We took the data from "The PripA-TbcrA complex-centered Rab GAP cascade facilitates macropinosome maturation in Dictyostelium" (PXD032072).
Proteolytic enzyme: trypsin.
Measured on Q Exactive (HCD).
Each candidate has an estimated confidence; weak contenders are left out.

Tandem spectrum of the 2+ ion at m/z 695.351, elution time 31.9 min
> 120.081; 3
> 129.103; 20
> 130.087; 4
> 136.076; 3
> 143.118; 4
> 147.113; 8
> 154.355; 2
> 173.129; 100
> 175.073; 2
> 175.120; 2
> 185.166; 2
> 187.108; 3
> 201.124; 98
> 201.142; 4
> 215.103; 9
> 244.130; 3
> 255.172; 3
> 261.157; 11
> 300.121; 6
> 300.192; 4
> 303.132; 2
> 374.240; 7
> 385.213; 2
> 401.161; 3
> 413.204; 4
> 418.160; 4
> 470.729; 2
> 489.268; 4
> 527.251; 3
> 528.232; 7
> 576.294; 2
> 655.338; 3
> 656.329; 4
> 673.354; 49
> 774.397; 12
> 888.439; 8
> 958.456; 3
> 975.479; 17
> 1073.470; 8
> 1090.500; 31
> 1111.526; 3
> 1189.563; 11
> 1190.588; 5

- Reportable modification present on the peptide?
  The answer is no.

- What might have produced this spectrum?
  #1 SLVDSNTPSDLNK: 99%

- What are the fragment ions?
  129.103 is y1-H2O | 130.087 is y1-NH3 | 147.113 is y1 | 173.129 is a2 | 187.108 is internal VD-CO | 201.124 is b2 | 215.103 is internal VD | 244.130 is y2-NH3 | 261.157 is y2 | 300.121 is internal PSD | 300.192 is b3 | 303.132 is internal SNT | 374.240 is y3 | 413.204 is internal PSDL | 418.160 is internal DSNT | 489.268 is y4 | 527.251 is internal PSDLN | 576.294 is y5 | 655.338 is y6-H2O | 656.329 is y6-NH3 | 673.354 is y6 | 774.397 is y7 | 888.439 is y8 | 958.456 is y9-NH3 | 975.479 is y9 | 1073.470 is y10-NH3 | 1090.500 is y10 | 1111.526 is b11-H2O | 1189.563 is y11